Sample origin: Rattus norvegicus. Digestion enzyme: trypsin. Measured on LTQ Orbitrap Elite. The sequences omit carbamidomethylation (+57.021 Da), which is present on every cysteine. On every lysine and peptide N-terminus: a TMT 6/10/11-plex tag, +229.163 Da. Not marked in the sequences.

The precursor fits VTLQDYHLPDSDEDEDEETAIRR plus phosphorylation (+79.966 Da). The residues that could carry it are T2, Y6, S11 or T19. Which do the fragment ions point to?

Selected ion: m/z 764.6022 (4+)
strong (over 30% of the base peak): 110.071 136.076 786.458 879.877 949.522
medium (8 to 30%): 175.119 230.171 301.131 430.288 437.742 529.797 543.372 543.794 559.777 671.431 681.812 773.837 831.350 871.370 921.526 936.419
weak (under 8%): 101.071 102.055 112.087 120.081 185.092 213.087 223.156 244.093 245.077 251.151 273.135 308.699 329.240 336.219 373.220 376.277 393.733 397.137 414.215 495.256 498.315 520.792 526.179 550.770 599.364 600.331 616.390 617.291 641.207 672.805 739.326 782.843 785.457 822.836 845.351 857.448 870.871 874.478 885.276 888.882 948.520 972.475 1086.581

S11 carries the modification: VTLQDYHLPDS[Phospho]DEDEDEETAIRR. Ion evidence (b(7)^2 at 543.794, b(6) at 949.522 and b(7) at 1086.581) fits S11, not Y6. The observation of y(7)^2 at 437.742, y(9)^2 at 559.777 and y(11)^2 at 681.812 is consistent with S11 and inconsistent with T19. Ion evidence (b(7)^2 at 543.794, b(5) at 786.458 and b(6) at 949.522) fits S11, not T2.

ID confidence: 0.99
Fragment matches: 175.12 -> y(1), 616.39 -> y(5), 308.70 -> y(5)^2, 373.22 -> y(6)^2, 874.48 -> y(7), 437.74 -> y(7)^2, 495.26 -> y(8)^2, 559.78 -> y(9)^2, 617.29 -> y(10)^2, 681.81 -> y(11)^2, 739.33 -> y(12)^2, 329.24 -> b(1), 430.29 -> b(2), 543.37 -> b(3), 671.43 -> b(4), 786.46 -> b(5), 949.52 -> b(6), 1086.58 -> b(7), 543.79 -> b(7)^2, 600.33 -> b(8)^2, 498.32 -> y(4)-NH3, 599.36 -> y(5)-NH3, 857.45 -> y(7)-NH3, 972.48 -> y(8)-NH3, 550.77 -> y(9)-H2O^2, 672.81 -> y(11)-H2O^2, 773.84 -> y(13)-H3PO4^2, 831.35 -> y(14)-H3PO4^2, 879.88 -> y(15)-H3PO4^2, 936.42 -> y(16)-H3PO4^2, 921.53 -> a(6), 185.09 -> PD-CO internal, 213.09 -> PD internal, 223.16 -> HL-CO internal, 244.09 -> QD internal, 245.08 -> DE internal, 251.15 -> HL internal, 273.14 -> YH-CO internal, 301.13 -> YH internal, 414.22 -> YHL internal, 101.07 -> imm Q, 102.06 -> imm E, 110.07 -> imm H, 112.09 -> imm R-NH3, 136.08 -> imm Y, 230.17 -> intact tag